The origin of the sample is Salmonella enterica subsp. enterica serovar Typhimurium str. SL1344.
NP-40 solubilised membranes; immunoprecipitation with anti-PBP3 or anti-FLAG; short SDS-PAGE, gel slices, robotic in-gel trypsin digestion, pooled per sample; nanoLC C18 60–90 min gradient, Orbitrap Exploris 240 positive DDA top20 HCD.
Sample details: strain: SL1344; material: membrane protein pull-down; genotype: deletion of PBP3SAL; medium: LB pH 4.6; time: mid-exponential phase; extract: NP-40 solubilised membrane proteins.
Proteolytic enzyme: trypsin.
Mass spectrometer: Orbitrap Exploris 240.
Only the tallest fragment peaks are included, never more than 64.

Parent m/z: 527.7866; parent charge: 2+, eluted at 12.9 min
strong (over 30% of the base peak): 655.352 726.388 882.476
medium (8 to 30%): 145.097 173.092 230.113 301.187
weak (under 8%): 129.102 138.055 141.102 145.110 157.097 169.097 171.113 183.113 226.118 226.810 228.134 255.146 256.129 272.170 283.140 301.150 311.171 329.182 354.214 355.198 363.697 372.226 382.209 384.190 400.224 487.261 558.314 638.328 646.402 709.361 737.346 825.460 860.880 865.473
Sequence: TAGVAPASQPR
Match confidence: confident
Molecular formula: C44H75N15O15
Peptide ends: one end was not made by the enzyme
Stretches of unproven order: T1-A2, P6-A7, S8-Q9, P10-R11
Peaks accounted for: 129.102 [internal-GV-28] | 141.102 [internal-AP-28] | 145.097 [a2] | 157.097 [internal-GV] | 169.097 [internal-AP] | 171.113 [internal-VA] | 173.092 [b2] | 226.118 [internal-QP] | 228.134 [internal-AGV] | 230.113 [b3] | 255.146 [y2-17] | 256.129 [internal-PAS] | 272.170 [y2] | 301.187 [a4] | 311.171 [b4-18] | 329.182 [b4] | 363.697 [y7(2+)] | 372.226 [a5] | 382.209 [b5-18] | 384.190 [internal-PASQ] | 400.224 [b5] | 487.261 [y4] | 638.328 [y6-17] | 709.361 [y7-17] | 726.388 [y7] | 825.460 [y8] | 882.476 [y9]